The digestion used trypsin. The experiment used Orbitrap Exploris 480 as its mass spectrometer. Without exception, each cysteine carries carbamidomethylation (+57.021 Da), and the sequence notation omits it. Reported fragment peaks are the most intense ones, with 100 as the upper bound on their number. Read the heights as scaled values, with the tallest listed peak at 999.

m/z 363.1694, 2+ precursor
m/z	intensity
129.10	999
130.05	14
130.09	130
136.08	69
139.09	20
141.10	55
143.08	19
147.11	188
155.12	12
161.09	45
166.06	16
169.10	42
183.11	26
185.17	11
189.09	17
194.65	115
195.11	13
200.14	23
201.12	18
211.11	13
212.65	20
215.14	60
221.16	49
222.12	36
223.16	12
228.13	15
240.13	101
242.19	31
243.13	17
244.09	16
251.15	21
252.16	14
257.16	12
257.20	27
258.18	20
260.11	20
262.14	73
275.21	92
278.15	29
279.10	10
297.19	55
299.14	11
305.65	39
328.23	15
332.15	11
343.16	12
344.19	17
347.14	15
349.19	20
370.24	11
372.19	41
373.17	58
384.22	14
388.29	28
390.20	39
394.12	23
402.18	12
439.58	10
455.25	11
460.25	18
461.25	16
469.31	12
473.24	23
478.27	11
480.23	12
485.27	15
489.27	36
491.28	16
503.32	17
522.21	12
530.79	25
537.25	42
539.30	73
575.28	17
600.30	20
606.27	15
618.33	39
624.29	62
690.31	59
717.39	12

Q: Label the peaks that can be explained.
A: y1 at 147.11; y2 at 278.15; y3 at 349.19; y4 at 480.23; y5 at 537.25; y6 at 624.29; b2 at 189.09; y1-H2O at 129.10; y1-NH3 at 130.09; y6-H2O at 606.27; a2 at 161.09

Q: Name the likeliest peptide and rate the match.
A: TSGMAMK
Probability: 99%